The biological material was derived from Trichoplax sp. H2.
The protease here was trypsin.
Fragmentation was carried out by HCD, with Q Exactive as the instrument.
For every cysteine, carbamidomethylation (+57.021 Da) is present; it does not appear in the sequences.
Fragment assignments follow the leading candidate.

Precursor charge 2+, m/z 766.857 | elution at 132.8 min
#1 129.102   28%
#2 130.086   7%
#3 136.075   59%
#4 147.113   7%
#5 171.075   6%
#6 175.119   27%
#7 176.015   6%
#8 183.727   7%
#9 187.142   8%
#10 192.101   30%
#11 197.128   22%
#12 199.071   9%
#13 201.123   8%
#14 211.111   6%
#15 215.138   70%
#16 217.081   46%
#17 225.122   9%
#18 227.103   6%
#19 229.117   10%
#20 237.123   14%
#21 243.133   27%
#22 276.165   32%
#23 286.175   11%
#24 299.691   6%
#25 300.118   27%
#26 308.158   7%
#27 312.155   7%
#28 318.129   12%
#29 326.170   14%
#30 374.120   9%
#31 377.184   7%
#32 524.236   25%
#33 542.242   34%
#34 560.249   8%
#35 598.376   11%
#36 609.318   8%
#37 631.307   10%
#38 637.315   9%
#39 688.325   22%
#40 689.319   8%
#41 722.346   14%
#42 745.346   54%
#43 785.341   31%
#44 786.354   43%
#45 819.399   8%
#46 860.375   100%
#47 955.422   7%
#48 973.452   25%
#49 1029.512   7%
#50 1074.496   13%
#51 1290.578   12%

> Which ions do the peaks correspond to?
860.38 = y8, 215.14 = a2, 745.35 = y7, 217.08 = int. TD, 542.24 = b5-H2O, 276.17 = y2, 175.12 = y1, 300.12 = int. TDT-H2O, 243.13 = b2, 973.45 = y9, 688.33 = y6, 326.17 = b3-H2O, 1074.50 = y10, 318.13 = int. TDT, 1290.58 = y12, 631.31 = y5, 229.12 = int. LN[+0.9840], 199.07 = int. TD-H2O, 225.12 = b2-H2O, 560.25 = b5, 201.12 = int. LN[+0.9840]-CO, 227.10 = int. PE

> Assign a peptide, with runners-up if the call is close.
ELTDTLN[+0.9840]GGPEETR, probability 0.99

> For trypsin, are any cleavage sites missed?
Missed sites: 0.

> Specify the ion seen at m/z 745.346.
The peak at m/z 745.346 belongs to y7, i.e. the last 7 residues (GGPEETR), charge 1+.

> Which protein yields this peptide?
Acyl-coenzyme A oxidase (TRIADDRAFT_64114, B3S2B5, Trichoplax adhaerens), residues 18 to 31.

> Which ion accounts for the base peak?
The ion at m/z 860.375 is y8, corresponding to the last 8 residues (NGGPEETR), charge 1+.